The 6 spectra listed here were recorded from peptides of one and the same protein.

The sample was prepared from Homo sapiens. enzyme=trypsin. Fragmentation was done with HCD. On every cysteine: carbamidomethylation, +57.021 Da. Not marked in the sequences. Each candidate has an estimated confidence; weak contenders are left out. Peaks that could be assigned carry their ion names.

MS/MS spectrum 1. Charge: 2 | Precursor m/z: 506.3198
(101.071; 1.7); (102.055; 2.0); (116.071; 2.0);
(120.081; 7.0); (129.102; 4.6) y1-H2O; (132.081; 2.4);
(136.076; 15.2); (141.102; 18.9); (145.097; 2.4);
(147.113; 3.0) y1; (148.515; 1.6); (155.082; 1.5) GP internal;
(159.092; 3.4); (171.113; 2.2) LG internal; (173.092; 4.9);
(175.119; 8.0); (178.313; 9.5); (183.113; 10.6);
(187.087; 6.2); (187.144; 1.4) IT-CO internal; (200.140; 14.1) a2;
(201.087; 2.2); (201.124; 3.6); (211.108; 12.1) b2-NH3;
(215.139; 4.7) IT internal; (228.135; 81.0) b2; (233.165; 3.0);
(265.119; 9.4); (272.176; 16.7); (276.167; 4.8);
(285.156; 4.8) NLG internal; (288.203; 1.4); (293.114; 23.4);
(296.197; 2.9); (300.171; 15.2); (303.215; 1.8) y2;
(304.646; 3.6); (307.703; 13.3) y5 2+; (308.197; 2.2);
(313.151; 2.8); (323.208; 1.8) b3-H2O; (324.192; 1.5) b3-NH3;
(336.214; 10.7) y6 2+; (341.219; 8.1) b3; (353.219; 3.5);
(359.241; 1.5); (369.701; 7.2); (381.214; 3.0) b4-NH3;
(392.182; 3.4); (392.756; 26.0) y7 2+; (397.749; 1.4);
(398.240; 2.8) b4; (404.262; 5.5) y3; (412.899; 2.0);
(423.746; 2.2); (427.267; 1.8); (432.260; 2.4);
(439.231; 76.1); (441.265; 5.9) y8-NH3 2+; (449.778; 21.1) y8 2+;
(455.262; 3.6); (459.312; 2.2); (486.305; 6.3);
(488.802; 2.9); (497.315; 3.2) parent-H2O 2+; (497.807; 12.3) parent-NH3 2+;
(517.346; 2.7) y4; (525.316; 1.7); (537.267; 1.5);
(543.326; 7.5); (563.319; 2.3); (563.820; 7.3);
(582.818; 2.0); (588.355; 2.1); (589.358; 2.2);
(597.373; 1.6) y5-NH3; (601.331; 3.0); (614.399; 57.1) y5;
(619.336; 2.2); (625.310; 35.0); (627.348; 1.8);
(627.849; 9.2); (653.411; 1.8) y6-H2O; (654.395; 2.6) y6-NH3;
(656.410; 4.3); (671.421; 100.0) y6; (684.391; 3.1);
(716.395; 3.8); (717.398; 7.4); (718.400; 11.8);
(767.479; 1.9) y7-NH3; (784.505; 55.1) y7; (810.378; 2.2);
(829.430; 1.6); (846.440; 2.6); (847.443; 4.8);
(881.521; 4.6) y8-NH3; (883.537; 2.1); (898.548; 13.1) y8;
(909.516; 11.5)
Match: LNLGPITRK (high)

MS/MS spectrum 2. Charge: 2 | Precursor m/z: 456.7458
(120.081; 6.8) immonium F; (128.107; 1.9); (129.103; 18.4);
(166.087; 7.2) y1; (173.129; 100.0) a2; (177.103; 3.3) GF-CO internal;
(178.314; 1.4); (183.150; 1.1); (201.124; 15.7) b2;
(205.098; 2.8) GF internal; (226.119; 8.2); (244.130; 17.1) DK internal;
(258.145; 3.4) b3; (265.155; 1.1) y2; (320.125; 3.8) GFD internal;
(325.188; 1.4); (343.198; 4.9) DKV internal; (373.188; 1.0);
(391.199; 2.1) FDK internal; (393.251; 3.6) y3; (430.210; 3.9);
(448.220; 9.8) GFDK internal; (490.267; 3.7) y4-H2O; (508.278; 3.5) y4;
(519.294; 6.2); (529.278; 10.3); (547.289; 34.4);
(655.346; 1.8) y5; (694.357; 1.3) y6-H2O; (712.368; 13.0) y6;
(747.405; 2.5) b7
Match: SLGFDKVF (high)

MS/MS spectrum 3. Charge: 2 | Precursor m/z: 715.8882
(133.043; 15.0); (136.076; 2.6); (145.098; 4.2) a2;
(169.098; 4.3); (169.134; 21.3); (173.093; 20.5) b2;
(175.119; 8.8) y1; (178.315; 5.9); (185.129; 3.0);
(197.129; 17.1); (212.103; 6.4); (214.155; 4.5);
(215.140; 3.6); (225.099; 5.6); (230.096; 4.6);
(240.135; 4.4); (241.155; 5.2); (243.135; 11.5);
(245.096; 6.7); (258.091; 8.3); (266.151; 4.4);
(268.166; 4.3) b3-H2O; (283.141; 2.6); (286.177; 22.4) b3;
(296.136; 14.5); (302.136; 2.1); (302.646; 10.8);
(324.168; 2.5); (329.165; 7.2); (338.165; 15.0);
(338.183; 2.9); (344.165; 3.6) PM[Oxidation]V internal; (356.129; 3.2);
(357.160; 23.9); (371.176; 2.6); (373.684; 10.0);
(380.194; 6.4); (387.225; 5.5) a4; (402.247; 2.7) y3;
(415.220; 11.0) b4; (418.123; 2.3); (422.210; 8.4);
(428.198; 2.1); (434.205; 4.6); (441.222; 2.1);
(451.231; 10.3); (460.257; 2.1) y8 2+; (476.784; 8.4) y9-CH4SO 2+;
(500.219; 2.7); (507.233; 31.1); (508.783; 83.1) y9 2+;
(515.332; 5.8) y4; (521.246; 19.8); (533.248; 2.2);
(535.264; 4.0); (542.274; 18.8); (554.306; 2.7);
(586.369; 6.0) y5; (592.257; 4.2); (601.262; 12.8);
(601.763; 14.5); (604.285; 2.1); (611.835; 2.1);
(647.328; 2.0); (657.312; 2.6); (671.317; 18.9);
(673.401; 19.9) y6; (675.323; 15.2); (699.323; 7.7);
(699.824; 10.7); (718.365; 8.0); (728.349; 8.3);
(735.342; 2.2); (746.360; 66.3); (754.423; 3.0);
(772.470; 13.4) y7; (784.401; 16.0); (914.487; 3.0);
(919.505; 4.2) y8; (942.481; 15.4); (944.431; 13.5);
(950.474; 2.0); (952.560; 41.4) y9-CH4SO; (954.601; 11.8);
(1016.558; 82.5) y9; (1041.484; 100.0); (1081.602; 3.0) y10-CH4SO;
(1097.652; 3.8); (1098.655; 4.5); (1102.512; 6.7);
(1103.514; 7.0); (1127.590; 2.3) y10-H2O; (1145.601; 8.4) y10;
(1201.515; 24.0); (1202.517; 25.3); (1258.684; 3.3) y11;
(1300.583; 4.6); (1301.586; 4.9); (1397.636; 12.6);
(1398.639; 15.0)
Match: TALQ[Deamidated]PM[Oxidation]VSALNIR (high)

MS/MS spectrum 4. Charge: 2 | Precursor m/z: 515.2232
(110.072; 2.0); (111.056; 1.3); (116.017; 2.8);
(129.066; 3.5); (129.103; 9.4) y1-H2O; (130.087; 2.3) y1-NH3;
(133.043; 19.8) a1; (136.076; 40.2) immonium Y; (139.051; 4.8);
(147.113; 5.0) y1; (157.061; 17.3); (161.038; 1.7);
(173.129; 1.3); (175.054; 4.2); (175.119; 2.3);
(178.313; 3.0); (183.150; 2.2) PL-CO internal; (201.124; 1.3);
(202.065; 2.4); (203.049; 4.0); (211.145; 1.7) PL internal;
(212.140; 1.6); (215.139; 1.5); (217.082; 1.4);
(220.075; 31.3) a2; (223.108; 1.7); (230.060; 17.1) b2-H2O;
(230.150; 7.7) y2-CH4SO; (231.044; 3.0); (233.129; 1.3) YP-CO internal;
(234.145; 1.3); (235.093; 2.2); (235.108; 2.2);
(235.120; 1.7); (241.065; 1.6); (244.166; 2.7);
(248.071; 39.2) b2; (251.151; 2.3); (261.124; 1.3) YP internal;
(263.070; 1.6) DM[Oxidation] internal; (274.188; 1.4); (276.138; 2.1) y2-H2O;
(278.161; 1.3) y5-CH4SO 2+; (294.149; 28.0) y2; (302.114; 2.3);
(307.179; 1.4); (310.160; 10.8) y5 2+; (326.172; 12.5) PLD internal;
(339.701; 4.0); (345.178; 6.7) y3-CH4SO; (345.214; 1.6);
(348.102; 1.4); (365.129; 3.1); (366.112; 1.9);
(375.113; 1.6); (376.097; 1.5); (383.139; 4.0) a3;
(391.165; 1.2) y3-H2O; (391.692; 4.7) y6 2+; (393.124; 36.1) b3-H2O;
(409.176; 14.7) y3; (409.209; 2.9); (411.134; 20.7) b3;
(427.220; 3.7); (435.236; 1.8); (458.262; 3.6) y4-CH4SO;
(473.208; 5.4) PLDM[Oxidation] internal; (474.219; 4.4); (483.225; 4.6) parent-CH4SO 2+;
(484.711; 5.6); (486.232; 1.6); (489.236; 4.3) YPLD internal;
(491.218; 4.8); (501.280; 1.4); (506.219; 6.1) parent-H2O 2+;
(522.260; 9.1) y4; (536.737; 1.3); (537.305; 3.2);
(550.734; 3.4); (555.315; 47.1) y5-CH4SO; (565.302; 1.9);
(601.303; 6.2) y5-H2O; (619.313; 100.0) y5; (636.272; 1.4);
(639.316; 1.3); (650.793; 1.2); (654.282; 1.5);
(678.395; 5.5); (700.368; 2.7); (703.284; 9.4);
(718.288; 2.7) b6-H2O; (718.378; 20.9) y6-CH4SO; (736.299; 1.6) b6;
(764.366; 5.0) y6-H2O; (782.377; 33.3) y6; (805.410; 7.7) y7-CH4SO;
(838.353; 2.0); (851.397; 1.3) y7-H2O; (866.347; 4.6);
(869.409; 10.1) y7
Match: CSYPLDM[Oxidation]K (high)

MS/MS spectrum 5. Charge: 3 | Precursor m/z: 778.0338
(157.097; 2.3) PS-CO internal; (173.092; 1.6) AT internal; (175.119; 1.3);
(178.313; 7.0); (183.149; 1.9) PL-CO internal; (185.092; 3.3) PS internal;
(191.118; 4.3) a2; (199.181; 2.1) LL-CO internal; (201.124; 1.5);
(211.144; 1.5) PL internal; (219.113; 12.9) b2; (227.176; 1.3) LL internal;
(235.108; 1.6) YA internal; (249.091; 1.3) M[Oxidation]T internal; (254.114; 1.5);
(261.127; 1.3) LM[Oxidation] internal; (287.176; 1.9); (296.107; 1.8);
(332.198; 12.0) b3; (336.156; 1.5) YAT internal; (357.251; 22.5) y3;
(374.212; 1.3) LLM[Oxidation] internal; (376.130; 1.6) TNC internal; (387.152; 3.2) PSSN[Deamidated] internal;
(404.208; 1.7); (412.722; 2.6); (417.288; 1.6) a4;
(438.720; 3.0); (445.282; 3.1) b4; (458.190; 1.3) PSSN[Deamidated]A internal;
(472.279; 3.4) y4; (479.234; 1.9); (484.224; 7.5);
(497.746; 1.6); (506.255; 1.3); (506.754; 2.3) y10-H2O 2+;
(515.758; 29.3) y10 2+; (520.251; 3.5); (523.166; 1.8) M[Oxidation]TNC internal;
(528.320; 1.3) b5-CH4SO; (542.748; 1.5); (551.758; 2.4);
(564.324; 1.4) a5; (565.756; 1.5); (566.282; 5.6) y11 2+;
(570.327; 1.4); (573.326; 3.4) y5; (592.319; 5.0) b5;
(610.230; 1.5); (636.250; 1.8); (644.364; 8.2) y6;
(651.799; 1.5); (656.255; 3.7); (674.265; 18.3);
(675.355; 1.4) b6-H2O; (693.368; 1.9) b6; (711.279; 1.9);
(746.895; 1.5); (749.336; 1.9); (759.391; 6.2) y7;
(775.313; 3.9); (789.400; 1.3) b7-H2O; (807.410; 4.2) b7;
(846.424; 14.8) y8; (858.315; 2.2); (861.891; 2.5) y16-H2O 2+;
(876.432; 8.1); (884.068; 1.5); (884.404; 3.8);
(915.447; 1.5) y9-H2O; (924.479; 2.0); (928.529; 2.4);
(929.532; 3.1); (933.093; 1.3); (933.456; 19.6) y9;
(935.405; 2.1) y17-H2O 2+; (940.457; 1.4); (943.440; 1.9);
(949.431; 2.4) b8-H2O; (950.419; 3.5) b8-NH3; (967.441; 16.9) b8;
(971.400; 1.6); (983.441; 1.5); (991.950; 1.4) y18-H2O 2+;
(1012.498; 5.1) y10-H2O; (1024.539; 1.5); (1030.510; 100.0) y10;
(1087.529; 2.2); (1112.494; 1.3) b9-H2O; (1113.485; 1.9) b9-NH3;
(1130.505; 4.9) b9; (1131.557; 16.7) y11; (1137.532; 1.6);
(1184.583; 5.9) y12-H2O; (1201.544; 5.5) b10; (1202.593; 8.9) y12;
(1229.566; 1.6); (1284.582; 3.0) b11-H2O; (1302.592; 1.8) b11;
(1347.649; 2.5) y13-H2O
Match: FALLM[Oxidation]TNCYATPSSN[Deamidated]ATDPLK (high)

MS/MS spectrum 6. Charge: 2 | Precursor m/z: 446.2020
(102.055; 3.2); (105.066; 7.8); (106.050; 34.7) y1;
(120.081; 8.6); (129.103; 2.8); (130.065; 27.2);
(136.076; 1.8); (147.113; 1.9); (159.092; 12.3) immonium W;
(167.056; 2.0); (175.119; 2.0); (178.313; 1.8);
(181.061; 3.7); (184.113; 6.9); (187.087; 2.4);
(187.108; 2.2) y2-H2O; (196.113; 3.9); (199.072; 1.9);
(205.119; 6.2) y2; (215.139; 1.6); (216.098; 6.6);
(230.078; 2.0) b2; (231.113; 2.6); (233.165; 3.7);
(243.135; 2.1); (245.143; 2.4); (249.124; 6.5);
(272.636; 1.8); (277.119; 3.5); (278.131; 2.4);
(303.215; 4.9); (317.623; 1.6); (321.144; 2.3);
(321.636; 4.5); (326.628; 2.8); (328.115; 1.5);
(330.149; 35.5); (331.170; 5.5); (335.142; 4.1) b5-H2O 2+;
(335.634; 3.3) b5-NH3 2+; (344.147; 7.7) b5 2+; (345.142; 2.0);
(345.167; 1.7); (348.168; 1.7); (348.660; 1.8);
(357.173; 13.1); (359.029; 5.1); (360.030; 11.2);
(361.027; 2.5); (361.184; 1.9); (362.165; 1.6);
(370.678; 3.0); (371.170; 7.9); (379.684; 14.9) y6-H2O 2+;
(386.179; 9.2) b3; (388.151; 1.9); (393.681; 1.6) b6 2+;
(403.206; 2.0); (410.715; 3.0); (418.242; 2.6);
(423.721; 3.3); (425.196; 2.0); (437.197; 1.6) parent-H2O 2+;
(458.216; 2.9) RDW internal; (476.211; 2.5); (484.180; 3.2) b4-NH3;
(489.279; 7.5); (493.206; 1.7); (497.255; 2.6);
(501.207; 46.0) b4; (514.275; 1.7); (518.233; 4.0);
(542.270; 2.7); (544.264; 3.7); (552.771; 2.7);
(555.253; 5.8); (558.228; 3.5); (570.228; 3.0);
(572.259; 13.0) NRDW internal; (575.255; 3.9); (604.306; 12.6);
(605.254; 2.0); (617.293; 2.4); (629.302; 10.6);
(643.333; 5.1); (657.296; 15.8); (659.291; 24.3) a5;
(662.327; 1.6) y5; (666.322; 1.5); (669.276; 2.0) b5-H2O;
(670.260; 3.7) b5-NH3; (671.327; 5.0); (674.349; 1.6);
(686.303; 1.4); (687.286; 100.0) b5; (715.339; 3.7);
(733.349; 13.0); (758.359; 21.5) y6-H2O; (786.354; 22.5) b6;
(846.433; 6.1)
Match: DNRDWVS (fairly high)

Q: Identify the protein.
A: Uromodulin (UMOD, P07911).

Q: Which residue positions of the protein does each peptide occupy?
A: SLGFDKVF (351-358), DNRDWVS (373-379), CSYPLDMK (425-432), TALQPMVSALNIR (437-449), FALLMTNCYATPSSNATDPLK (499-519), LNLGPITRK (599-607).

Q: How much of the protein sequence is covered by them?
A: Residues covered: 66; residues in the protein: 640; coverage: 10%.